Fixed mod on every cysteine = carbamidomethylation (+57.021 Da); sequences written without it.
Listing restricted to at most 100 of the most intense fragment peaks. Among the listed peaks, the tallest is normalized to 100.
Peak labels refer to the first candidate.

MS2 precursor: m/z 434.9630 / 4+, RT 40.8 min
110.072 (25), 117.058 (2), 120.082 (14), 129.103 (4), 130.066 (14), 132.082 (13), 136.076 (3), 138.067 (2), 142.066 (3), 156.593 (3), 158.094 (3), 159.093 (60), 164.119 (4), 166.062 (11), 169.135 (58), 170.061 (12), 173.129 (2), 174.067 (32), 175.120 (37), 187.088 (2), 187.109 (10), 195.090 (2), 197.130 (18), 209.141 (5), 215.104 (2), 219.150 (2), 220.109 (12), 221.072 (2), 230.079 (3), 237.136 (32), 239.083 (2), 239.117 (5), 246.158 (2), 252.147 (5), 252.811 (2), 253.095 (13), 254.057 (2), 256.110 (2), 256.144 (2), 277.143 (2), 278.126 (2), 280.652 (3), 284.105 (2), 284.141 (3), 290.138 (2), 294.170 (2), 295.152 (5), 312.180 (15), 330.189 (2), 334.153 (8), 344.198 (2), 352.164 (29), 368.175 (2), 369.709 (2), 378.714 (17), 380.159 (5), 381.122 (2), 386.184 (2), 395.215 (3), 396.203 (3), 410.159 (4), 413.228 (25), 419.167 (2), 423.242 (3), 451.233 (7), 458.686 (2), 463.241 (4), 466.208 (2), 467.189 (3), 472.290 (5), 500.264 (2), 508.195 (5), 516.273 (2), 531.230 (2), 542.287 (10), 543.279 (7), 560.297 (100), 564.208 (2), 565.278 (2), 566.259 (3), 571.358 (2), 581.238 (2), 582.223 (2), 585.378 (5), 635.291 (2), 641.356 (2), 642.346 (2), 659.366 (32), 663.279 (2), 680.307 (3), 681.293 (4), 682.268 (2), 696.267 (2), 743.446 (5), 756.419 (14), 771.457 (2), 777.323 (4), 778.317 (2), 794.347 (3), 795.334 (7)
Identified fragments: 110.072 (H immonium); 120.082 (F immonium); 156.593 (y2++); 158.094 (y1-NH3); 159.093 (W immonium); 169.135 (internal PV-CO); 175.120 (y1); 187.109 (internal DV-CO); 197.130 (internal PV); 209.141 (a2); 215.104 (internal DV); 230.079 (internal ND); 237.136 (b2); 239.117 (internal TH); 252.811 (y6+++); 253.095 (internal HD); 256.144 (internal WP-CO); 280.652 (y4++); 284.141 (internal WP); 294.170 (y2-H2O); 295.152 (y2-NH3); 312.180 (y2); 330.189 (y5++); 334.153 (b3-H2O); 344.198 (internal PVF); 352.164 (b3); 368.175 (internal FTH-H2O); 369.709 (y6-H2O++); 378.714 (y6++); 386.184 (internal FTH); 395.215 (y3-H2O); 396.203 (y3-NH3); 413.228 (y3); 451.233 (b4); 463.241 (y7-NH3++); 466.208 (internal HDVN); 542.287 (y4-H2O); 560.297 (y4); 565.278 (b5); 635.291 (y10-NH3++); 641.356 (y5-H2O); 642.346 (y5-NH3); 659.366 (y5); 663.279 (b6-NH3); 680.307 (b6); 756.419 (y6); 777.323 (b7-H2O); 795.334 (b7)
Candidates: {"VHDVNDN(deam)WPVFTHR": "tentative, 45%", "VHDVN(deam)DNWPVFTHR": "doubtful, 35%", "VHDVNDNWPVFTHR at M+1": "doubtful, 15%"}
Source protein: Cadherin-5 (CDH5, P33151)
Residues: 141-154
Protein's organism: Homo sapiens
Measured neutral mass: 1735.823 Da

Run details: Sample origin: Homo sapiens. Digestion protease: trypsin. Fragment ions were generated by HCD.